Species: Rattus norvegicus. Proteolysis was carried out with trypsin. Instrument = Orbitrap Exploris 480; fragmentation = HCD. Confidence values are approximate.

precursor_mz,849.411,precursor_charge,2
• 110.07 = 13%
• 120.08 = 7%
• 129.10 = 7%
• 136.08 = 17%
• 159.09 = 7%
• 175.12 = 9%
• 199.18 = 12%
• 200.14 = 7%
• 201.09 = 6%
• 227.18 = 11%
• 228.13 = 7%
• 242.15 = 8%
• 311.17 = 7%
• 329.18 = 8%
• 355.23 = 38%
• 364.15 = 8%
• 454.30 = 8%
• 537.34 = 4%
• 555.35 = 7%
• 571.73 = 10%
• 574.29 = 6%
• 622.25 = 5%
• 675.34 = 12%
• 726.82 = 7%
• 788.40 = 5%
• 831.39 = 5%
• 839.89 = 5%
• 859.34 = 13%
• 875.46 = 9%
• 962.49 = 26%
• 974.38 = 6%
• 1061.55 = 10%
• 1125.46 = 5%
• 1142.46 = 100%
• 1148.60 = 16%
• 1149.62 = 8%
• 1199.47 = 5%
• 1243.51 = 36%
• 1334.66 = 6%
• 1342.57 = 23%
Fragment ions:
y1 175.12
y5 574.29
y6 675.34
y8 875.46
y9 962.49
y10 1061.55
y11 1148.60
y12 1334.66
b2 201.09
b3 364.15
Imm-Y 136.08
Imm-W 159.09
Likeliest peptide: AEYWSVSSLTGENVR
Reliability: confident, 99%
PTMs: none
Theoretical neutral mass: 1696.8057 Da
Explained intensity: 26%
Backbone bonds with an ion: 9 of 14
Protein: Ras-related protein Rab-34 (Rab34, Q5U1Y1)
Residues: 192-206
Taxon: Rattus norvegicus
Residues the ladder does not order: A1-E2, S8-L9, G11-V14
Probable co-eluting peptide: LLQVTPADSGEYVC[Methylthio]R, 2+, precursor 848.91. Ions: b2 227.18, b3 355.23, b4 454.30, b5 555.35, y7 859.34, y10 1142.46, y11 1243.51, y12 1342.57